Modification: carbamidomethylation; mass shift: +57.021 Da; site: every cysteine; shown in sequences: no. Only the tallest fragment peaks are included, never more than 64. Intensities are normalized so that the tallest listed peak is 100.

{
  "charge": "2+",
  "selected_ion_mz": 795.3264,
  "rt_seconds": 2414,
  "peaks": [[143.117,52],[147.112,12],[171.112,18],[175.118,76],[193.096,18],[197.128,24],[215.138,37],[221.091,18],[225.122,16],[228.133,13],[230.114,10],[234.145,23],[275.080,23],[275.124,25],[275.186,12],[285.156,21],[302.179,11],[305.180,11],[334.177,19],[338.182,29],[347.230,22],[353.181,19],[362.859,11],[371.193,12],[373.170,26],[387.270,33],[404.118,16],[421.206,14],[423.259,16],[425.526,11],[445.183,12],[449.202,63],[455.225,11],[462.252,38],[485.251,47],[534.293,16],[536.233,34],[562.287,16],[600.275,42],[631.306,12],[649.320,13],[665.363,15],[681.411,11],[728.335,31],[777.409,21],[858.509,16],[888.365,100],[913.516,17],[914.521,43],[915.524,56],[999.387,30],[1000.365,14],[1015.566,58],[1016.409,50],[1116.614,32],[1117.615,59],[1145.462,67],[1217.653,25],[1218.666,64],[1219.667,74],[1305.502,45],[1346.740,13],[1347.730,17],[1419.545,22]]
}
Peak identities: y6 (888.365), y1 (175.118), y8 (1145.462), a2 (143.117), y7 (1016.409), y3 (485.251), y9 (1305.502), y4 (600.275), y5 (728.335), y7-NH3 (999.387), y2 (338.182), y10 (1419.545), b3 (285.156), b2 (171.112), b4 (445.183)
Assignment: GLNCEQCQDFYR (confidence 99%)
Modified residues: only the fixed ones | Theoretical neutral mass: 1588.6399 Da | Error: -1.0 ppm | Matched intensity: 35% | From protein: Laminin subunit beta-2 (LAMB2, P55268) | Protein positions: 318-329 | Species: Homo sapiens | Residues whose order the peaks leave open: G1-L2

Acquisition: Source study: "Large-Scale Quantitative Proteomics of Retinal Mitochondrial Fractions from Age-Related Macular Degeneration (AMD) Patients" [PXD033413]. Source organism: Homo sapiens. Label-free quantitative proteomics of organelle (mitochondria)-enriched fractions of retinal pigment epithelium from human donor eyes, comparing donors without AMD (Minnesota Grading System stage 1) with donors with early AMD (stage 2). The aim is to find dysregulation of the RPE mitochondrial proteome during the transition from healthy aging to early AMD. Protease used: trypsin. The instrument in this experiment was Orbitrap Fusion Lumos.